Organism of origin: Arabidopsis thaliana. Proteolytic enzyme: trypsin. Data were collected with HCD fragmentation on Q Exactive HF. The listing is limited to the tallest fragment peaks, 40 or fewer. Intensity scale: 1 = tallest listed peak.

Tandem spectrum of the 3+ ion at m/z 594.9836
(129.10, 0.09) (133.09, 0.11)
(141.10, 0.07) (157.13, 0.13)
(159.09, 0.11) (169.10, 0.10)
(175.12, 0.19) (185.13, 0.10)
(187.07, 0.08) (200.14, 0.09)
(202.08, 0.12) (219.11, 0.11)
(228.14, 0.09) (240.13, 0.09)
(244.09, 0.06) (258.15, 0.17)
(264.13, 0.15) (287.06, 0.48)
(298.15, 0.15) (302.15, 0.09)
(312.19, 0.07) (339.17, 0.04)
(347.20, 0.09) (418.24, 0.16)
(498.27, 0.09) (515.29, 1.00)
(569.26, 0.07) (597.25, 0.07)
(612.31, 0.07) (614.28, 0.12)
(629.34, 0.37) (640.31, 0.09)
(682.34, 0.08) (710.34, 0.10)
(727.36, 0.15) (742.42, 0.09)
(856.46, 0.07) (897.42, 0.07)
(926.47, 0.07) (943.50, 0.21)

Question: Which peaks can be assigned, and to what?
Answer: {"175.12": "y1", "347.20": "y3", "418.24": "y4", "515.29": "y5", "258.15": "y5^2", "629.34": "y6", "742.42": "y7", "856.46": "y8", "943.50": "y9", "185.13": "b2", "614.28": "b6", "727.36": "b7", "498.27": "y5-NH3", "612.31": "y6-NH3", "926.47": "y9-NH3", "597.25": "b6-NH3", "710.34": "b7-NH3", "157.13": "a2", "141.10": "internal PA-CO", "169.10": "internal PA", "187.07": "internal GE", "200.14": "internal NL-CO", "202.08": "internal SN", "228.14": "internal NL", "240.13": "internal PAA", "244.09": "internal EN"}

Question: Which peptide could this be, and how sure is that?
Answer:
1. LAGEENLLSNLNPAATR - secure, 99%

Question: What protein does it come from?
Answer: Vicilin-like seed storage protein At3g22640 (PAP85, Q9LUJ7), residues 421 to 437 (not unique: other genes encoding it, 2).